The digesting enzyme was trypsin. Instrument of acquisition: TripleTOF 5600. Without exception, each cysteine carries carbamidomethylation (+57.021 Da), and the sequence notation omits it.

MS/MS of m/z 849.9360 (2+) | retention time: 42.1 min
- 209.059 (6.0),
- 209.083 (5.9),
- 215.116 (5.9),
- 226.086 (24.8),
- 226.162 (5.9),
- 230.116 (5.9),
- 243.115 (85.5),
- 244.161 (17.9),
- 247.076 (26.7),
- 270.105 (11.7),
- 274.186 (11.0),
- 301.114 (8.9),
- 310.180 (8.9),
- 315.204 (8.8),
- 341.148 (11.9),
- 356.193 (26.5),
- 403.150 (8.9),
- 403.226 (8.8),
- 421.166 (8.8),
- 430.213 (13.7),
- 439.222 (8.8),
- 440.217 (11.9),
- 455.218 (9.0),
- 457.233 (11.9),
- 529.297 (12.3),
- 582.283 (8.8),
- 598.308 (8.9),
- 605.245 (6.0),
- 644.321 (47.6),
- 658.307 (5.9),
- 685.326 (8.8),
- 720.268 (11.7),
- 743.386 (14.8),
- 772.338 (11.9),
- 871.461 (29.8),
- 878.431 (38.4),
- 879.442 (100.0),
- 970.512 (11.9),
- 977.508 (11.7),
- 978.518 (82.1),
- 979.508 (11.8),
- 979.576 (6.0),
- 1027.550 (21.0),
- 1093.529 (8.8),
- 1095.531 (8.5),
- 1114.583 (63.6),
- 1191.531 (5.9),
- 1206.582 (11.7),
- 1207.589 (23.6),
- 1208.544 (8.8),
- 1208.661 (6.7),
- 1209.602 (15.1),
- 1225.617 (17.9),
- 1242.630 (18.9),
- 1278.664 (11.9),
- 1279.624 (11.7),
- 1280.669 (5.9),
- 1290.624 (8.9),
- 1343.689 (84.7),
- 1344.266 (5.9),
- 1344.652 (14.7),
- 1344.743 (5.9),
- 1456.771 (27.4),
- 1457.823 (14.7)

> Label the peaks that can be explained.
{"a2": 215.116, "b2-NH3": 226.086, "y2": 244.161, "y3": 315.204, "b3": 356.193, "b4-H2O": 439.222, "b4-NH3": 440.217, "b4": 457.233, "y5": 529.297, "y6": 644.321, "y7": 743.386, "y8": 871.461, "y9": 970.512, "y10": 1027.550, "y11": 1114.583, "y12-NH3": 1225.617, "y12": 1242.630, "y13": 1343.689, "y14": 1456.771}

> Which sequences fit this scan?
NQITQSGVQVDVDAPK
P(correct): 0.99
Also possible: none found

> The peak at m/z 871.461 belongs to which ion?
m/z 871.461 is y8: the last 8 residues (QVDVDAPK), charge 1+.

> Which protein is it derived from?
IF rod domain-containing protein (A0A8C7QN49), residues 350 to 365 (other genes whose proteins hold it: 1).

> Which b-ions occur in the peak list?
b3 and b4.

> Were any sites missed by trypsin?
No, none.